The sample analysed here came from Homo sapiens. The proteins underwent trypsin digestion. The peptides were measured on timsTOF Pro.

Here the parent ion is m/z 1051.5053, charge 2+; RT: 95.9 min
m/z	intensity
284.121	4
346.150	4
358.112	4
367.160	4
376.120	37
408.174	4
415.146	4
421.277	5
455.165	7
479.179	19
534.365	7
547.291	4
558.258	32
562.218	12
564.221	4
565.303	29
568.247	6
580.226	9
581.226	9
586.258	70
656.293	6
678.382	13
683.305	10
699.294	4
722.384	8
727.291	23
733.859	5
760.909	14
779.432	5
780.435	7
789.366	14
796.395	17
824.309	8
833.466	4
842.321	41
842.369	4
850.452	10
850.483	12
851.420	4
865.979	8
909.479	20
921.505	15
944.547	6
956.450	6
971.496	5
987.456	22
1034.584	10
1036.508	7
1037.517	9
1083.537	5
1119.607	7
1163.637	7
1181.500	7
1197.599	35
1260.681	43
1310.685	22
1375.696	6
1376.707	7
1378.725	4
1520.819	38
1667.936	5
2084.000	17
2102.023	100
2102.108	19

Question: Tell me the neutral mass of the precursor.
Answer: 2100.996 Da, calculated as (m/z − 1.00728) × 2.

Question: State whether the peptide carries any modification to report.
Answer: No modifications to list.

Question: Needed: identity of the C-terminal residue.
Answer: K, lysine.

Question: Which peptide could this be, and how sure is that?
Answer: FTDDTFDPELAATIGVDFK
Match probability: 0.99
Runners-up: -

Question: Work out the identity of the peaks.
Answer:
479.179  b4
547.291  y5-H2O
562.218  b5-H2O
565.303  y5
580.226  b5
678.382  y6
699.294  a6
727.291  b6
779.432  y7
824.309  b7-H2O
842.321  b7
850.452  y8
921.505  y9
1034.584  y10
1163.637  y11
1181.500  b10
1260.681  y12
1375.696  y13
1376.707  y13 isotope

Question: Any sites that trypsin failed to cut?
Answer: Count: 0.

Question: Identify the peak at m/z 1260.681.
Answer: Peak m/z 1260.681 -> y12: the last 12 residues (PELAATIGVDFK), charge 1+.

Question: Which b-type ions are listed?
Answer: b4, b5, b6, b7 and b10.